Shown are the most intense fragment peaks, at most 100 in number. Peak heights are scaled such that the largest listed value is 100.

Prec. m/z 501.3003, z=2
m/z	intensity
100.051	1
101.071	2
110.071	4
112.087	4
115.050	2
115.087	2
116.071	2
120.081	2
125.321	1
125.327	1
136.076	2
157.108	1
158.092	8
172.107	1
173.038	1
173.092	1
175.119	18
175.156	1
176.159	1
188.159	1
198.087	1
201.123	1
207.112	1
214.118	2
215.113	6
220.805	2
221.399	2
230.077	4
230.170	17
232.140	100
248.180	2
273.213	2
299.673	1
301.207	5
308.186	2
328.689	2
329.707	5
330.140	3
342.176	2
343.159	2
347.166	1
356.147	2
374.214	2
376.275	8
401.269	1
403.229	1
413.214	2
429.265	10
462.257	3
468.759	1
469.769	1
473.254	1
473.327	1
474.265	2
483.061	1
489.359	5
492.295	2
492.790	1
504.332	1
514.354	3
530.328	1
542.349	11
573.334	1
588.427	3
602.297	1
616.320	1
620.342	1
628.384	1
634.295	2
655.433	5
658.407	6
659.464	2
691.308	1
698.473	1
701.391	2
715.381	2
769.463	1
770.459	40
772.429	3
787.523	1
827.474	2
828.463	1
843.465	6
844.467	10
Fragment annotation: 101.071: imm. Q, 112.087: imm. R-17, 157.108: y1-18, 158.092: y1-17, 175.119: y1, 215.113: y2-17, 230.170: intact tag, 232.140: y2, 273.213: a1, 301.207: b1, 330.140: y3-17, 347.166: y3, 401.269: a2, 429.265: b2, 492.295: precursor-18^2, 492.790: precursor-17^2, 514.354: a3, 542.349: b3, 573.334: y5, 655.433: b4, 701.391: y6, 770.459: b5, 827.474: b6
Candidate: [TMT6plex]-AQIIDGR
Confidence in the match: 0.98
Modified residues: a TMT 6/10/11-plex tag on the N-terminus | Molecular formula: C40[13C]4H77N12[15N]O13 | Precursor error: -0.8 ppm | Bond coverage: 6 of 6 | Protein match: Acetylglutamate kinase (argB, A0A6P1ZMI7) | Position in protein: 268-274 | Measured neutral mass: 1000.586 Da

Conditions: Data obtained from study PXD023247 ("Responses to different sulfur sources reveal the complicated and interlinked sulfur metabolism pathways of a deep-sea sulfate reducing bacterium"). Sample species: Oceanidesulfovibrio marinus. Sample conditions: run type: fraction series; strain: CS1; material: cells. Digest: trypsin. MS/MS on Q Exactive Plus, fragmentation by HCD.